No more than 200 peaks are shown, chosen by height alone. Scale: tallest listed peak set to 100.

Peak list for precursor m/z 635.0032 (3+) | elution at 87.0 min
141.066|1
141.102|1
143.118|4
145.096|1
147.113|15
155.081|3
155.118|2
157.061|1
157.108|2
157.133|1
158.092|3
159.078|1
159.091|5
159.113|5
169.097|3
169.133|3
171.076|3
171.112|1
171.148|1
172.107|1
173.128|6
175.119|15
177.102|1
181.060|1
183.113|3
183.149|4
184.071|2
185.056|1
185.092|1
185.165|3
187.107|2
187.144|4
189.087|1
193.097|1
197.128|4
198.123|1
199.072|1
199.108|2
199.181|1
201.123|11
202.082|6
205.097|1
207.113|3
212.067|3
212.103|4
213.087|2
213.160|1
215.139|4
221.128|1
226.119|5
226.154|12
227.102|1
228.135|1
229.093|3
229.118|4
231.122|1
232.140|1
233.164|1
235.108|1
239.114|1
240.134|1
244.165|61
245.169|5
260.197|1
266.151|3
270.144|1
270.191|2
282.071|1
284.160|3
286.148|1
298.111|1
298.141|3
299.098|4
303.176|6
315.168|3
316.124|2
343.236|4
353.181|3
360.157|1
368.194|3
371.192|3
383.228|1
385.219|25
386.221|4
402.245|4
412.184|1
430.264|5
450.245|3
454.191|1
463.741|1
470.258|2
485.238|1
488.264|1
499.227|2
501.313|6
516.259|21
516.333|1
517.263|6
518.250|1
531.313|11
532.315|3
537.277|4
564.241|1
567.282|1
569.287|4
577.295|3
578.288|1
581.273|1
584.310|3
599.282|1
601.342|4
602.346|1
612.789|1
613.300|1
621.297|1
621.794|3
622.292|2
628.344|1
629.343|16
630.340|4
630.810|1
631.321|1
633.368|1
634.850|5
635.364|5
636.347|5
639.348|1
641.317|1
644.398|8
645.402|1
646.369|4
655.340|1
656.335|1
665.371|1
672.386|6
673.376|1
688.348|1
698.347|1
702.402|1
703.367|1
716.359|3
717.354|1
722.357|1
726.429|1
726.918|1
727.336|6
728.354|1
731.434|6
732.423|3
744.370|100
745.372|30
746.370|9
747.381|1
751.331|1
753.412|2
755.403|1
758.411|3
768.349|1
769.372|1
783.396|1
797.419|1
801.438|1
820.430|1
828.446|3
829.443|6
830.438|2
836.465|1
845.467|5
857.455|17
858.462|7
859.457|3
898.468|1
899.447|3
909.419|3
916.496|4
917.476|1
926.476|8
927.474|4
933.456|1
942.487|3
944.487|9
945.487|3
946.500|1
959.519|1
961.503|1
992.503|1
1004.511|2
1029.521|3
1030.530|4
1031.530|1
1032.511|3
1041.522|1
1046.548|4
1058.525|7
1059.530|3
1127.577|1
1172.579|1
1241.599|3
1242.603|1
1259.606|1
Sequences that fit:
1) RLDMLDLSNNSLTSVPK (0.99)
Modified residues: none
Formula: C80H139N23O28S
Theoretical neutral mass: 1901.9881 Da
Share of listed intensity explained: 67%
Cleavages seen: 15 of 16
Source protein: Leucine rich alpha-2-glycoprotein 1 (LRG1, A0A9L0T558)
Location: 356-372
Protein's organism: Equus caballus
Neutral mass: 1901.988 Da
Matched peaks:
- 147.113: y_1
- 159.113: int SV-28
- 169.097: int SV-18
- 169.133: int VP-28
- 171.076: int TS-18
- 173.128: int LS-28
- 183.113: int LS-18
- 184.071: int SN-18
- 187.107: int SV
- 187.144: int LT-28
- 189.087: int TS
- 197.128: int VP
- 201.123: int LS
- 202.082: int SN
- 215.139: int LT
- 226.154: y_2-18
- 229.093: int NN
- 229.118: int LD
- 244.165: y_2
- 245.169: y_2 isotope
- 266.151: int SVP-18
- 270.191: b_2
- 284.160: int SVP
- 315.168: int LSN
- 316.124: int SNN
- 343.236: y_3
- 360.157: int LDM
- 368.194: b_3-17
- 385.219: b_3
- 386.221: b_3 isotope
- 430.264: y_4
- 463.741: b_8-18(2+)
- 488.264: a_4
- 516.259: b_4
- 517.263: b_4 isotope
- 531.313: y_5
- 532.315: y_5 isotope
- 621.297: b_11-18(2+)
- 621.794: b_11-17(2+)
- 622.292: b_11-17(2+) isotope
- 629.343: b_5
- 630.340: b_5 isotope
- 644.398: y_6
- 645.402: y_6 isotope
- 727.336: b_6-17
- 731.434: y_7
- 744.370: b_6
- 745.372: b_6 isotope
- 746.370: b_6 2nd isotope
- 828.446: y_8-17
- 845.467: y_8
- 857.455: b_7
- 858.462: b_7 isotope
- 916.496: a_8
- 926.476: b_8-18
- 927.474: b_8-18 isotope
- 942.487: y_9-17
- 944.487: b_8
- 945.487: b_8 isotope
- 959.519: y_9
- 1029.521: y_10-17
- 1030.530: a_9
- 1031.530: a_9 isotope
- 1046.548: y_10
- 1058.525: b_9
- 1059.530: b_9 isotope
- 1172.579: b_10
- 1241.599: b_11-18
- 1242.603: b_11-18 isotope
- 1259.606: b_11

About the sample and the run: The sample material stems from Equus caballus. Protein cleavage by trypsin. Fragmentation mode: HCD.